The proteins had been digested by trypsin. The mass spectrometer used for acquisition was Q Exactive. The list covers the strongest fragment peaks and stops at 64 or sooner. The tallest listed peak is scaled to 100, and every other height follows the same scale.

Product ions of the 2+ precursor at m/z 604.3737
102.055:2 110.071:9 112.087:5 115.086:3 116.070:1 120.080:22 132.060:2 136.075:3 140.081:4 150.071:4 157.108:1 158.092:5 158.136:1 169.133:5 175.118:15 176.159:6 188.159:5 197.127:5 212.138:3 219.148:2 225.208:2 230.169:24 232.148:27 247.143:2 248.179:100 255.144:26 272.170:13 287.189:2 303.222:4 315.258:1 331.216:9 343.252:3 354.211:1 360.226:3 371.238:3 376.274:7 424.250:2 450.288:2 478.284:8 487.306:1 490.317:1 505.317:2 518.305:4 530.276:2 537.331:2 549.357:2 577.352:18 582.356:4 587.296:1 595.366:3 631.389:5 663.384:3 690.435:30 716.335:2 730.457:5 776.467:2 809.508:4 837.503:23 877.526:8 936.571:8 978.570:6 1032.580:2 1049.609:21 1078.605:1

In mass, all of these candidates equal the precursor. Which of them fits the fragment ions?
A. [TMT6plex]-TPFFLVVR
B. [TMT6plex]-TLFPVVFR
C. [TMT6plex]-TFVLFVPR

C = [TMT6plex]-TFVLFVPR. The b and y ions that match come to 3 for A, 3 for B and 13 for C.

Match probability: 99%
Ion assignments: [(175.118, "y1 +R"), (272.170, "y2 +P"), (371.238, "y3 +V"), (518.305, "y4 +F"), (631.389, "y5 +L"), (730.457, "y6 +V"), (877.526, "y7 +F"), (331.216, "b1 +[TMT6plex]-T"), (478.284, "b2 +F"), (577.352, "b3 +V"), (690.435, "b4 +L"), (837.503, "b5 +F"), (936.571, "b6 +V"), (157.108, "y1-18"), (158.092, "y1-17"), (255.144, "y2-17"), (354.211, "y3-17"), (303.222, "a1"), (450.288, "a2"), (549.357, "a3"), (809.508, "a5"), (595.366, "p-18(2+)"), (169.133, "int. VP-28"), (197.127, "int. VP"), (219.148, "int. FV-28"), (247.143, "int. FV"), (360.226, "int. FVL"), (112.087, "imm(R-17)"), (120.080, "imm(F)"), (230.169, "whole tag")]